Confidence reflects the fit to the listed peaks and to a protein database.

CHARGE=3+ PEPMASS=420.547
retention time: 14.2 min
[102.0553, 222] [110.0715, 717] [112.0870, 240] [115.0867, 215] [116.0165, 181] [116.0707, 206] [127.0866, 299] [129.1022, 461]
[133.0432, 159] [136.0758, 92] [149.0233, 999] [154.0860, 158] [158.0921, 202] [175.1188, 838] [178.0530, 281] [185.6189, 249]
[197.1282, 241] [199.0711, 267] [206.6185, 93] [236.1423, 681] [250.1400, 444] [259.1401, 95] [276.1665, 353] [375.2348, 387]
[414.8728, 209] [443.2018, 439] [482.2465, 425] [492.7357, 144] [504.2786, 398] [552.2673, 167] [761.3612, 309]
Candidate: (cam)-RREPC(cam)EVTR
ID confidence: moderate
Observed mass: 1258.619 Da
Marked peaks: 175.1188 = y1, 250.1400 = b3^2, 443.2018 = b6^2, 482.2465 = b3-NH3, 504.2786 = y4, 375.2348 = y3, 276.1665 = y2, 761.3612 = y6, 185.6189 = b2^2, 112.0870 = imm(R-NH3), 102.0553 = imm(E), 414.8728 = p-NH3^3, 158.0921 = y1-NH3, 133.0432 = imm(C(cam)), 492.7357 = b7^2, 259.1401 = y2-NH3

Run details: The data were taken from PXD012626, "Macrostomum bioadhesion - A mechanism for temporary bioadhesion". The sample was obtained from Macrostomum lignano. Digested with trypsin. Note that the data were acquired on Q Exactive with HCD fragmentation.